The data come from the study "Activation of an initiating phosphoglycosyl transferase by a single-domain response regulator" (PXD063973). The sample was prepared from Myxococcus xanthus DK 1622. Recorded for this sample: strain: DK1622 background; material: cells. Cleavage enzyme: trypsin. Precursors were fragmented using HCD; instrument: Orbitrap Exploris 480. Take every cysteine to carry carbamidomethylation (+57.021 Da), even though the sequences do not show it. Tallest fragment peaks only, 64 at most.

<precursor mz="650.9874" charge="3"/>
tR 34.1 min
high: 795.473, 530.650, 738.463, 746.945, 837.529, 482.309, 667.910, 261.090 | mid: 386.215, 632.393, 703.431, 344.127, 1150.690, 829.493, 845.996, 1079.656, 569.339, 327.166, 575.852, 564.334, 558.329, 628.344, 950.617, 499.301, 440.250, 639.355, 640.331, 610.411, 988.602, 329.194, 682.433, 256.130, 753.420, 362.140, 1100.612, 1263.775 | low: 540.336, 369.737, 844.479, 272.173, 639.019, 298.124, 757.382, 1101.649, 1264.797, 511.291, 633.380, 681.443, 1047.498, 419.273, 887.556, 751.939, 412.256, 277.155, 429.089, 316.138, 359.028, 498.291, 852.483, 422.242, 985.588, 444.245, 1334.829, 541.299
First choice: YLLEQGVEDFEELGPGR - good
Modifications: none
Molecular formula: C87H131N21O30
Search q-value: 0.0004
Protein: [acyl-carrier-protein] S-malonyltransferase (fabD, Q1D5F1)
Order not fixed by the main ion series: Y1-L2, L3-D9, P15-R17
Peak annotations:
b(2) 277.155
y(3) 329.194
y(4) 386.215
y(5) 499.301
y(6) 628.344
y(7) 757.382
b(9) 1047.498
Probably co-isolated: EMTPSAALAEIVGAKPLPR (3+), giving b(2) 261.090, y(2) 272.173, b(3) 362.140, y(4) 482.309, y(6) 681.443, y(7) 738.463, y(8) 837.529, y(9) 950.617, y(10) 1079.656, y(11) 1150.690, y(12) 1263.775